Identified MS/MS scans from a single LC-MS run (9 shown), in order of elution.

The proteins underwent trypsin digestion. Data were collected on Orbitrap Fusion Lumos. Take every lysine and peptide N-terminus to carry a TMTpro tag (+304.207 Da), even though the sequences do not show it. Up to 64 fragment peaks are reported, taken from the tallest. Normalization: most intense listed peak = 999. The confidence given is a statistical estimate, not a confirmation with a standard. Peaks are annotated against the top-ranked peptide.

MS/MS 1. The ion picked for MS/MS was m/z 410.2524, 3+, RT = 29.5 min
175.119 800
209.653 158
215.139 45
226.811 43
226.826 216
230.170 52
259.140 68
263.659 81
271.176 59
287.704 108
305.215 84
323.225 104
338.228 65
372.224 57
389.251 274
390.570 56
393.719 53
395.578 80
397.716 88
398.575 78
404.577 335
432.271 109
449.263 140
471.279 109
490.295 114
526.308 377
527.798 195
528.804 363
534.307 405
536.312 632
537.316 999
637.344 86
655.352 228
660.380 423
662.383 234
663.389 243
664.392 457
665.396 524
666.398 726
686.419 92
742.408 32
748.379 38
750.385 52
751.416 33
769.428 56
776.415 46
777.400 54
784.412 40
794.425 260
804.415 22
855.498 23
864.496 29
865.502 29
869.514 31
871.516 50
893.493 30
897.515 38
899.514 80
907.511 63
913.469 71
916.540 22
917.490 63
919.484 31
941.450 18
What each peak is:
175.119 y1
389.251 y3
526.308 y4
263.659 y4²⁺
655.352 y5
287.704 b2²⁺
471.279 b5²⁺
271.176 y2-NH3
372.224 y3-NH3
637.344 y5-H2O
794.425 y6-NH3
397.716 y6-NH3²⁺
686.419 b3-NH3
404.577 p-NH3³⁺
305.215 whole tag
Hits:
  IREHTLR, probability 98%
Bond coverage: 5 of 6

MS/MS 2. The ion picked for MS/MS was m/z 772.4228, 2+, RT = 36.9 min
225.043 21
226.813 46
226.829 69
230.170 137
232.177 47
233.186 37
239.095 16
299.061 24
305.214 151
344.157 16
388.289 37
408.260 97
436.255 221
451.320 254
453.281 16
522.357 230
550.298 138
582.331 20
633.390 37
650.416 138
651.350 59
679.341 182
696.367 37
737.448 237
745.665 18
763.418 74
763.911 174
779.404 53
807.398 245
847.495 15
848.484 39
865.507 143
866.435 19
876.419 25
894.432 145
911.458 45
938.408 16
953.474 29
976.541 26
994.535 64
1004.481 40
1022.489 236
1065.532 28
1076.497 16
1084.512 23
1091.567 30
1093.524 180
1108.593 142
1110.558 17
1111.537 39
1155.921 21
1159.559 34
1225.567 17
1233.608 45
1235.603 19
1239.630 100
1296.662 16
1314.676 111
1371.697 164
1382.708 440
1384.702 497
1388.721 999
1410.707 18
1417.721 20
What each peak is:
451.320 y1
522.357 y2
650.416 y3
737.448 y4
865.507 y5
1108.593 y7
436.255 b1
550.298 b2
679.341 b3
807.398 b4
894.432 b5
1022.489 b6
1093.524 b7
633.390 y3-NH3
847.495 y5-H2O
848.484 y5-NH3
976.541 y6-H2O
1091.567 y7-NH3
876.419 b5-H2O
1004.481 b6-H2O
1076.497 b7-NH3
408.260 a1
651.350 a3
779.404 a4
866.435 a5
1065.532 a7
763.418 p-H2O²⁺
763.911 p-NH3²⁺
344.157 internal-QSQ
305.214 whole tag
Hits:
  MNEQSQAK, probability 99%
Bond coverage: 7 of 7

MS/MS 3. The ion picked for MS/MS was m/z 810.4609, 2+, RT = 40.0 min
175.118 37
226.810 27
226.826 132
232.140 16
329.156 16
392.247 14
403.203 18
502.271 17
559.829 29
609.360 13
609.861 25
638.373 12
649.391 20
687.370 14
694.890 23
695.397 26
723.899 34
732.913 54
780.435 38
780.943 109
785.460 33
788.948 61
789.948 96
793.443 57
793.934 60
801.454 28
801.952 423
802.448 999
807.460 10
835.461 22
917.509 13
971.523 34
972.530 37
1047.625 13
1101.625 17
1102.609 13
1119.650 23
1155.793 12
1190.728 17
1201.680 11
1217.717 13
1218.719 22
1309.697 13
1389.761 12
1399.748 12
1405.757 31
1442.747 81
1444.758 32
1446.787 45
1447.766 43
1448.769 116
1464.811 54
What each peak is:
175.118 y1
232.140 y2
403.203 y4
502.271 y5
785.460 y8
971.523 y10
392.247 b1
649.391 b3
835.461 b5
559.829 b8²⁺
1217.717 b9
609.360 b9²⁺
694.890 b11²⁺
329.156 y3-NH3
917.509 b6-NH3
1101.625 b8-NH3
807.460 a5
801.454 p-H2O²⁺
801.952 p-NH3²⁺
695.397 b11²⁺+i
972.530 y10+i
Hits:
  STRGEVLAVGNGR, probability 99%
Bond coverage: 7 of 12

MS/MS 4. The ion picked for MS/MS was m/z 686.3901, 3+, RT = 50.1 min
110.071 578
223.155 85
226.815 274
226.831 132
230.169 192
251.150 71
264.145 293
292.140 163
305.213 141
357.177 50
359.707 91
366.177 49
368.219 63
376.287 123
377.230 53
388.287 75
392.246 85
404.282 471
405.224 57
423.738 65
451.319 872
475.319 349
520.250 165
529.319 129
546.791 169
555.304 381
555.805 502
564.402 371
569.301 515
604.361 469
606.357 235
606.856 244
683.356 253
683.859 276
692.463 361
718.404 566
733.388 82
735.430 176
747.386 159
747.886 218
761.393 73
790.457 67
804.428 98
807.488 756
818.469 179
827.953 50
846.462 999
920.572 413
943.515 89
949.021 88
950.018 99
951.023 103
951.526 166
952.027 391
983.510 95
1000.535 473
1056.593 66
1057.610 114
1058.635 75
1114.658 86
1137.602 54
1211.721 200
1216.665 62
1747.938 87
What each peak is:
451.319 y1
564.402 y2
692.463 y3
807.488 y4
920.572 y5
529.319 y6²⁺
1114.658 y7
606.357 y8²⁺
404.282 b1
475.319 b2
604.361 b3
718.404 b4
846.462 b5
943.515 b6
1000.535 b7
1137.602 b8
569.301 b8²⁺
683.356 b10²⁺
747.386 b11²⁺
790.457 y4-NH3
983.510 b7-NH3
376.287 a1
818.469 a5
223.155 internal-HI-CO
251.150 internal-HI
292.140 internal-PGH
357.177 internal-IDQ
366.177 internal-HID
405.224 internal-PGHI
520.250 internal-PGHID
110.071 imm H
305.213 whole tag
606.856 y8²⁺+i
683.859 b10²⁺+i
747.886 b11²⁺+i
Hits:
  VAENQPGHIDQIK, probability 99%
Bond coverage: 12 of 12

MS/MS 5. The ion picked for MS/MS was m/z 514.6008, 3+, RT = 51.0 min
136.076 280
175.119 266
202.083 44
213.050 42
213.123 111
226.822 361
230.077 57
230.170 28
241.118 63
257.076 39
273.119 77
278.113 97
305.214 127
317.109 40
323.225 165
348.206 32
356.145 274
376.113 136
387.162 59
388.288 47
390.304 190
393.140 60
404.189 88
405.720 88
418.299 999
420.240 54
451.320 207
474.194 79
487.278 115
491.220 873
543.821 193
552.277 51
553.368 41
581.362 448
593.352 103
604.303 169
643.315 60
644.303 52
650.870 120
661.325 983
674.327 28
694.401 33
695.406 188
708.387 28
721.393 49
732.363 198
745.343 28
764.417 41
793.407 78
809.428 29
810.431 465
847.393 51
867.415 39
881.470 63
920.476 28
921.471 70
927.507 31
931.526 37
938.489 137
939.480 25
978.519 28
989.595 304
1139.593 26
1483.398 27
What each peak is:
175.119 y1
404.189 y3
491.220 y4
604.303 y5
661.325 y6
732.363 y7
847.393 y8
418.299 b1
581.362 b2
695.406 b3
810.431 b4
881.470 b5
938.489 b6
273.119 y2-NH3
387.162 y3-NH3
474.194 y4-NH3
643.315 y6-H2O
644.303 y6-NH3
793.407 b4-NH3
920.476 b6-H2O
921.471 b6-NH3
390.304 a1
553.368 a2
202.083 internal-SN
230.077 internal-ND
278.113 internal-YN
317.109 internal-SND
393.140 internal-YND
136.076 imm Y
305.214 whole tag
Hits:
  LYNDAGISNDR, probability 99%
Bond coverage: 9 of 10

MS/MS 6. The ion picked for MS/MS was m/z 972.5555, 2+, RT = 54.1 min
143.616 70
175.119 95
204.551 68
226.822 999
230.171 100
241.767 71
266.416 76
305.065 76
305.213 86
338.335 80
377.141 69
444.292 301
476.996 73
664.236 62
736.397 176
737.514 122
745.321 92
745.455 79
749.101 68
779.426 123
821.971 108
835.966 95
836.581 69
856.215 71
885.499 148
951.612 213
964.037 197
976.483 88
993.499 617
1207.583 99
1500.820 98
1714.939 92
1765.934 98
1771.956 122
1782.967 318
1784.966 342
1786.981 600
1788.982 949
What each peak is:
175.119 y1
444.292 y4
736.397 y6
993.499 y8
1207.583 y10
737.514 b1
836.581 b2
951.612 b3
1500.820 b7
779.426 b8²⁺
835.966 b9²⁺
885.499 b10²⁺
976.483 y8-NH3
964.037 p-NH3²⁺
305.213 whole tag
Hits:
  KVDQEYEGIVR, probability 99%
Bond coverage: 8 of 10

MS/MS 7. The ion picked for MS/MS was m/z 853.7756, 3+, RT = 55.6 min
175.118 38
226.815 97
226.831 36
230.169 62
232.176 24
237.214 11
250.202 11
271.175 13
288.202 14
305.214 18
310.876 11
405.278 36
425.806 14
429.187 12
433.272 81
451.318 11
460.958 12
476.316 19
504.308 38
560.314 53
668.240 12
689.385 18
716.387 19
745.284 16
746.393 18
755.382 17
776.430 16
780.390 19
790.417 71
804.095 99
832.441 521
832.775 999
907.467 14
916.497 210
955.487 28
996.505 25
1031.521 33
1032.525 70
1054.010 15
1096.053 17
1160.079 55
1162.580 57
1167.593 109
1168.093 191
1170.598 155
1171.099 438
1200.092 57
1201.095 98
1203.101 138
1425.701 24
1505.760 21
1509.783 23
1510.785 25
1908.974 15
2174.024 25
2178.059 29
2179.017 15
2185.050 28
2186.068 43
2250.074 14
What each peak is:
175.118 y1
288.202 y2
560.314 y5
746.393 y6
916.497 y8
1031.521 y9
1908.974 y14
433.272 b1
504.308 b2
780.390 b4
907.467 b11²⁺
271.175 y2-NH3
716.387 b4-CH4SO
1510.785 b8-H2O
405.278 a1
476.316 a2
832.441 p-CH4SO³⁺
305.214 whole tag
832.775 p-CH4SO³⁺+i
Hits:
  QAM(ox)EDNKSDIGWGSQIR, probability 90%
Bond coverage: 10 of 16

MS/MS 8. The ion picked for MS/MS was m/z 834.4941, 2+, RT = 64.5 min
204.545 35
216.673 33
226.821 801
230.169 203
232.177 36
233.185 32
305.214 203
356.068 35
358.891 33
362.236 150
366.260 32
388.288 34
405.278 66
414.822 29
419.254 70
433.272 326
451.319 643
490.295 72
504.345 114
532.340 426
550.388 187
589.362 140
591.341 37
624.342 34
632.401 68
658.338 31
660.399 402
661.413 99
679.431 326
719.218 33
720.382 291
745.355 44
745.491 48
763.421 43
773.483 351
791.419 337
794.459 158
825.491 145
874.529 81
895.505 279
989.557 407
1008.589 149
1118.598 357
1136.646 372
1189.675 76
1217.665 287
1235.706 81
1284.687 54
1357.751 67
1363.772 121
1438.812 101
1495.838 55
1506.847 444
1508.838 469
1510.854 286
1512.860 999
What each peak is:
451.319 y1
550.388 y2
679.431 y3
794.459 y4
895.505 y5
1008.589 y6
1136.646 y8
1235.706 y9
362.236 b1
433.272 b2
532.340 b3
589.362 b4
660.399 b5
773.483 b6
874.529 b7
989.557 b8
1118.598 b9
1217.665 b10
661.413 y3-H2O
405.278 a2
504.345 a3
632.401 a5
745.491 a6
1189.675 a10
825.491 p-H2O²⁺
305.214 whole tag
Hits:
  GAVGALTDEVK, probability 99%
Bond coverage: 10 of 10

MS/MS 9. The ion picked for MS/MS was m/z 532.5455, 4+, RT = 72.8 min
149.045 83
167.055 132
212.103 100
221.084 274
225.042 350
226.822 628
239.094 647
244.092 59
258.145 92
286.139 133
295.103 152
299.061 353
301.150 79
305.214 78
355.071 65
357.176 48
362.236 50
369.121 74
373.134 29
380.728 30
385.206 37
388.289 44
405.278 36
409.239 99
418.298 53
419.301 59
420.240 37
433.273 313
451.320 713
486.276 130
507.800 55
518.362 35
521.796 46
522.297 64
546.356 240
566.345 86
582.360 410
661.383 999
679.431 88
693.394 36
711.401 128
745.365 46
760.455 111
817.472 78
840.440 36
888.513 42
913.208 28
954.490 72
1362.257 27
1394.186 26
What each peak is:
451.320 y1
582.360 y2
711.401 y3
840.440 y4
954.490 y5
362.236 b1
433.273 b2
546.356 b3
661.383 b4
760.455 b5
817.472 b6
888.513 b7
693.394 y3-H2O
405.278 a2
518.362 a3
244.092 internal-NE
301.150 internal-GATA
357.176 internal-INE
373.134 internal-NEE
385.206 internal-LDVG
305.214 whole tag
Hits:
  GALDVGATAINEEMK, probability 99%
Bond coverage: 12 of 14